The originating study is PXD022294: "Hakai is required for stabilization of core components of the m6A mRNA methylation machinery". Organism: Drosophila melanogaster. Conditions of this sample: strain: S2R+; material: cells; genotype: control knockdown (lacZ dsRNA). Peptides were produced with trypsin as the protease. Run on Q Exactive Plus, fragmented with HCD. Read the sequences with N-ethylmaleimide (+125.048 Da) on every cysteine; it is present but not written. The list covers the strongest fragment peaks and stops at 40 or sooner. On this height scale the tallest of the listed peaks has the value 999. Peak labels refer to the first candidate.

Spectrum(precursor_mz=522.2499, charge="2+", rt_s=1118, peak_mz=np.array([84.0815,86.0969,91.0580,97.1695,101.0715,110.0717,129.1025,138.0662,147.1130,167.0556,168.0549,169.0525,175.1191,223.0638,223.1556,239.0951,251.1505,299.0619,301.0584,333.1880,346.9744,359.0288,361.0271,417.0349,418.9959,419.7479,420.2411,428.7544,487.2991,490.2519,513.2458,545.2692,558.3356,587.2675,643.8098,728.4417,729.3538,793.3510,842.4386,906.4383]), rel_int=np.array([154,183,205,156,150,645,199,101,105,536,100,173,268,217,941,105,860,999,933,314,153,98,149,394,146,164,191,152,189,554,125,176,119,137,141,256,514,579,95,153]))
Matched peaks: 175.12 = y1 +R, 333.19 = y3 +GT, 545.27 = y5 +PD, 793.35 = y7 +TM(+15.99), 906.44 = y8 +I, 251.15 = b2 +HI, 729.35 = y7-CH4SO, 842.44 = y8-CH4SO, 223.16 = a2, 490.25 = p-CH4SO++, 513.25 = p-H2O++, 86.10 = Imm-L/I, 110.07 = Imm-H
Rank 1: HITM(+15.99)PDGTR
Confidence in the match: 99%
Other possibilities: none in contention
Mods: oxidation on M4 | Formula: C42H70N14O15S | Calculated monoisotopic mass: 1042.4866 Da | Bond coverage: 5 of 8 | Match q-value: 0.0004 | Species: Drosophila melanogaster | Order not shown by the fragments: T3-M4, P5-D6, G7-T8